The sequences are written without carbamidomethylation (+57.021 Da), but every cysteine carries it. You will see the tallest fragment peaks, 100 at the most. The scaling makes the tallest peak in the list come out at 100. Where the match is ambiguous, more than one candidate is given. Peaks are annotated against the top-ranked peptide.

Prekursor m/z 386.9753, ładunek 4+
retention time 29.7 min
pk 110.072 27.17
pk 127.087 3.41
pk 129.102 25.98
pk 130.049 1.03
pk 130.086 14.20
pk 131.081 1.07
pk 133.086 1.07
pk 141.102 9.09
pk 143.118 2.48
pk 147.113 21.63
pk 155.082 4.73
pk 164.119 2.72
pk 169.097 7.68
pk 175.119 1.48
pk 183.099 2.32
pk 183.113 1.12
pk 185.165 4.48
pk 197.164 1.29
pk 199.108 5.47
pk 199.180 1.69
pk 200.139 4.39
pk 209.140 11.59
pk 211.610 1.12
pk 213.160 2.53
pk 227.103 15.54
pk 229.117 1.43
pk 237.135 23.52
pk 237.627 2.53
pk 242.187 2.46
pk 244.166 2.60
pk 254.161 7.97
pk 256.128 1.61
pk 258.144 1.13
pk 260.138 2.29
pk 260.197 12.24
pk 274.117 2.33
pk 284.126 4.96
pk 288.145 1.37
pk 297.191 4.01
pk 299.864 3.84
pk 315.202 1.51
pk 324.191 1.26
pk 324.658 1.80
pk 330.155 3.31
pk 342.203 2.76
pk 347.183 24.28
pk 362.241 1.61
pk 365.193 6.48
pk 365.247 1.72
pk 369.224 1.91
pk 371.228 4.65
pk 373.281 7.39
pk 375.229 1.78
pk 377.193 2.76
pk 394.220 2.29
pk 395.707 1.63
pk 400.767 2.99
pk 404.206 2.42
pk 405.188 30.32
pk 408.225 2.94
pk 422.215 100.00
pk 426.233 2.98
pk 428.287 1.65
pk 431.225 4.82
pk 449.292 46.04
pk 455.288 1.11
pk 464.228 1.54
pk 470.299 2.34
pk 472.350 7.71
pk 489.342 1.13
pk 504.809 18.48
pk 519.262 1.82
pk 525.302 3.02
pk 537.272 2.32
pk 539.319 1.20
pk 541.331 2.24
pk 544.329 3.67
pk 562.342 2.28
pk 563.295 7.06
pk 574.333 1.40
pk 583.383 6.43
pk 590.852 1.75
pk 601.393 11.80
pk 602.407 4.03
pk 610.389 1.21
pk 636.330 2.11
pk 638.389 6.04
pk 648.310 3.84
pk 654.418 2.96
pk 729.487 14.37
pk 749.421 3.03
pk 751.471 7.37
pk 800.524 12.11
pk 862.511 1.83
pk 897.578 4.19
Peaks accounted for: y1 +K = 147.113, y2 +L = 260.197, y3 +L = 373.281, y4 +V = 472.350, y5 +E = 601.393, y6 +K = 729.487, y6++ = 365.247, y7 +A = 800.524, y7++ = 400.767, y8 +P = 897.578, y8++ = 449.292, y8+++ = 299.864, y10++ +PE = 562.342, y10+++ = 375.229, y11++ +G = 590.852, b2 +HV = 237.135, b3 +Q = 365.193, b3++ = 183.099, b4 +G = 422.215, b4++ = 211.610, b5 +P = 519.262, b5++ = 260.138, b6 +E = 648.310, b6++ = 324.658, b10++ = 537.272, y1-H2O = 129.102, y1-NH3 = 130.086, y2-H2O = 242.187, y5-H2O = 583.383, y9-H2O++ = 504.809, b3-H2O = 347.183, b4-H2O = 404.206, b4-NH3 = 405.188, a2 = 209.140, a4 = 394.220, internal GP-CO = 127.087, internal PA-CO = 141.102, internal GP = 155.082, internal PA = 169.097, internal VL-CO = 185.165, internal PE-CO = 199.108, internal AK = 200.139, internal VL = 213.160, internal PE = 227.103, internal EV = 229.117, internal KE = 258.144, internal GPE = 284.126, internal PAK = 297.191, internal EVL-H2O = 324.191, internal EVL = 342.203, internal EPAK = 426.233, internal EVLL = 455.288, internal KEVL = 470.299, internal PAKEV = 525.302, internal PAKEVL = 638.389, H immonium = 110.072
Candidate sequences:
1) HVQGPEPAKEVLLK, secure, 99%
PTMs: none
Molecular formula: C70H117N19O20
From protein: Cingulin (CGN, Q9P2M7)
Neutral mass: 1543.872 Da
Residues whose order the peaks leave open: H1-V2

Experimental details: Species: Homo sapiens. Digestion enzyme: trypsin. Fragmentation technique: HCD.